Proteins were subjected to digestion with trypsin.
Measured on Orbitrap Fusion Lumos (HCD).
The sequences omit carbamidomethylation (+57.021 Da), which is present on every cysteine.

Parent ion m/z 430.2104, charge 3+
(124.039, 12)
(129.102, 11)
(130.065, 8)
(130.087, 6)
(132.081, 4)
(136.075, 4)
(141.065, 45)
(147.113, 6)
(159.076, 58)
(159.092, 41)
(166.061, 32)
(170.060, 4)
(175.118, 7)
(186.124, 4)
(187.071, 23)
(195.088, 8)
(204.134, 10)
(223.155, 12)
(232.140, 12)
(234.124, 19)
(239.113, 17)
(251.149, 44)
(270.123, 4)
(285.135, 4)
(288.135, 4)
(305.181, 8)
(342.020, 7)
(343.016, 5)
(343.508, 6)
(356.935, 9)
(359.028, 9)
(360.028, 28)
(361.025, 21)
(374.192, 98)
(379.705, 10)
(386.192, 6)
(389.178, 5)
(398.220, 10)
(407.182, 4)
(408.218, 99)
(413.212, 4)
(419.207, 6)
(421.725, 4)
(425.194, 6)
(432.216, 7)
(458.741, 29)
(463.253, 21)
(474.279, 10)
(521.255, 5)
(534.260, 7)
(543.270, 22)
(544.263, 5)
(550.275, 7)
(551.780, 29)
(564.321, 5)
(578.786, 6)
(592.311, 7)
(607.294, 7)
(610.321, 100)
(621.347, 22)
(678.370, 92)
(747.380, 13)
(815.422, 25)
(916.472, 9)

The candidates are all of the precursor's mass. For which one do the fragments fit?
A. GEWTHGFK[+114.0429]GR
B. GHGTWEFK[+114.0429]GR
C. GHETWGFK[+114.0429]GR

Final answer: A, GEWTHGFK[+114.0429]GR.

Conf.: confident, 99%
Ions assigned:
| m/z | ion |
|---|---|
| 175.12 | y1 +R |
| 232.14 | y2 +G |
| 474.28 | y3 +K[+114.0429] |
| 621.35 | y4 +F |
| 678.37 | y5 +G |
| 815.42 | y6 +H |
| 408.22 | y6++ |
| 916.47 | y7 +T |
| 458.74 | y7++ |
| 551.78 | y8++ +W |
| 187.07 | b2 +GE |
| 543.27 | y8-NH3++ |
| 607.29 | y9-H2O++ |
| 159.08 | a2 |
| 195.09 | HG internal |
| 239.11 | TH internal |
| 270.12 | WT-H2O internal |
| 288.14 | WT internal |
| 407.18 | WTH-H2O internal |
| 425.19 | WTH internal |
| 159.09 | imm W |
Likely interfering peptide: IHFGTTGK, 2+, precursor 430.73. Ions: y1 147.11, y2 204.13, b2 251.15, y3 305.18, b3 398.22, y5 463.25, y6 610.32, y7 747.38